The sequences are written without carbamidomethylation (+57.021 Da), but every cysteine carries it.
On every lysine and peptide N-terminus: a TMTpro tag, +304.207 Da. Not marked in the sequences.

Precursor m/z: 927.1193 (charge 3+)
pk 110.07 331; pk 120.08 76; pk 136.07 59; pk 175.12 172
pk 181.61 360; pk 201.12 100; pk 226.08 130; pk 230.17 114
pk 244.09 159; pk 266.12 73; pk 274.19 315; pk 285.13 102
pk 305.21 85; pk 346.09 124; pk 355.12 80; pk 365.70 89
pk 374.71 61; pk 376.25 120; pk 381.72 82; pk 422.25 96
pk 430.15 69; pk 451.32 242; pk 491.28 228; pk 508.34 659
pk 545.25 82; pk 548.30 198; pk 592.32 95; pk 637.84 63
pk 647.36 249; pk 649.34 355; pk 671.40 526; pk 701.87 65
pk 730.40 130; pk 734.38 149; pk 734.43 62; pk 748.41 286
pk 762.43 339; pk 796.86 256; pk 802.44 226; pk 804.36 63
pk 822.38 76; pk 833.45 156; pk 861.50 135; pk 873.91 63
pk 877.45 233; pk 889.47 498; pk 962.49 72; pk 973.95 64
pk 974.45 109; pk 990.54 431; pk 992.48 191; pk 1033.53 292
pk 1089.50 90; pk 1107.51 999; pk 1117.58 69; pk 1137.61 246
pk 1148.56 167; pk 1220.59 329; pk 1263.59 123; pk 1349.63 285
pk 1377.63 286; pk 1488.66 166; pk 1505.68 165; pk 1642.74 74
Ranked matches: {"NEVTLEFHQNDDAEVSLMEVR": 0.99}
Formula: C112[13C]7H188N30[15N]2O42S
Theoretical neutral mass: 2778.3455 Da
Explained intensity: 40%
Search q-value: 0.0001
Measured neutral mass: 2778.336 Da
Order not shown by the fragments: N1-E2, S16-E19
What each peak is: 175.12 y1; 274.19 y2; 734.38 y6; 833.45 y7; 962.49 y8; 1033.53 y9; 1148.56 y10; 1263.59 y11; 1377.63 y12; 1505.68 y13; 1642.74 y14; 548.30 b2; 647.36 b3; 748.41 b4; 861.50 b5; 990.54 b6; 1137.61 b7; 637.84 b8 2+; 701.87 b9 2+; 873.91 b12 2+; 973.95 b14 2+; 1488.66 y13-NH3; 730.40 b4-H2O; 201.12 VT internal; 266.12 HQ internal; 285.13 FH internal; 110.07 immonium H; 120.08 immonium F; 305.21 tag ion; 974.45 b14 2+ 13C
Looks chimeric with: ADTGLDDDIENEADISMYGK (3+, m/z 927.45): 451.32 y1; 491.28 b2; 508.34 y2; 592.32 b3; 649.34 b4; 671.40 y3; 762.43 b5; 802.44 y4; 877.45 b6; 889.47 y5; 992.48 b7; 1107.51 b8; 1117.58 y7; 1220.59 b9; 1349.63 b10

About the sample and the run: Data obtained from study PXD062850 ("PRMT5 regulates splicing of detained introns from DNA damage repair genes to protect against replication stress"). Organism: Homo sapiens. The study asks why Merkel cell carcinoma cells are sensitive to PRMT5 inhibition. Cells were treated with a PRMT5 inhibitor for 4, 8 or 12 days and profiled by multiplexed TMT proteomics, alongside CRISPR screening and transcriptome analysis of detained intron splicing. Experimental condition: material: Merkel cell carcinoma cells. enzyme=trypsin. The peptide ions were fragmented by HCD; the mass spectrometer was Orbitrap Eclipse.